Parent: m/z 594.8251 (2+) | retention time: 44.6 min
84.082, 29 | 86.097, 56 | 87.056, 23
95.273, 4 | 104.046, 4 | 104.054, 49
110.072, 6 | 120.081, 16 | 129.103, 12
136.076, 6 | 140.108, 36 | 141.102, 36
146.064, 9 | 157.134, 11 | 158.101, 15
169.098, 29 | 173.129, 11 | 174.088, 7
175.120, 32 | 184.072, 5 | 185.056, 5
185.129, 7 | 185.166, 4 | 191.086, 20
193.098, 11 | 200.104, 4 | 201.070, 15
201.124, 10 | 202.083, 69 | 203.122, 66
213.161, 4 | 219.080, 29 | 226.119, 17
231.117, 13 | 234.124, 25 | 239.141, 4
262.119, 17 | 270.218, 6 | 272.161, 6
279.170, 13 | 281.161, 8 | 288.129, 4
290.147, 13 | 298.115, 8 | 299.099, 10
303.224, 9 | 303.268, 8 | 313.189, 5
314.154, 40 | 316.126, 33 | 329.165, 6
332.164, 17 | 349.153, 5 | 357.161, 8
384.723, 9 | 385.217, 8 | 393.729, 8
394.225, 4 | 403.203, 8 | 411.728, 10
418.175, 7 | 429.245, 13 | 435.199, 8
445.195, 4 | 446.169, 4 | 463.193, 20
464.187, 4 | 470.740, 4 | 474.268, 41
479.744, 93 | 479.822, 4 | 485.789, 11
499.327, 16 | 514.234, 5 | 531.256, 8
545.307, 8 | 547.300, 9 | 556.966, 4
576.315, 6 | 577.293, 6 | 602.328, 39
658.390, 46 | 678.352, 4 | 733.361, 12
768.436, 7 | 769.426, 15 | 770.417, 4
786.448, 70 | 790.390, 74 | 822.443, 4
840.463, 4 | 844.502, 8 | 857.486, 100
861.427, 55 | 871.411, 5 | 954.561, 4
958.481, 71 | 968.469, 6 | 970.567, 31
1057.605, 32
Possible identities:
1) MSLAQK(prop)K(prop)DR | 90%
Mods: propionylation on K6 and propionylation on K7
Chemical formula: C50H89N15O16S
Theoretical neutral mass: 1187.6332 Da
Precursor error: +2.0 ppm
Share of listed intensity explained: 38%
Bond coverage: 8 of 8
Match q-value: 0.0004
Protein's organism: Homo sapiens
Fragment ions: 86.097 = imm. L/I; 104.054 = imm. M; 175.120 = y1; 191.086 = a2; 201.070 = b2-H2O; 219.080 = b2; 272.161 = int. SLA; 290.147 = y2; 313.189 = int. LAQ; 314.154 = b3-H2O; 332.164 = b3; 384.723 = y5-H2O^2+; 385.217 = y5-NH3^2+; 393.729 = y5^2+; 403.203 = b4; 429.245 = y6^2+; 474.268 = y3; 485.789 = y7^2+; 514.234 = b5-NH3; 531.256 = b5; 658.390 = y4; 768.436 = y5-H2O; 769.426 = y5-NH3; 786.448 = y5; 840.463 = y6-NH3; 857.486 = y6; 970.567 = y7; 1057.605 = y8

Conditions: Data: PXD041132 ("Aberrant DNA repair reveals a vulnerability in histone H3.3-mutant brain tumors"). The material is from Homo sapiens. Conditions of this sample: strain: U2OS; material: cells (histone gel bands from total extract). Proteolysis: trypsin. Acquired on Q Exactive HF with HCD.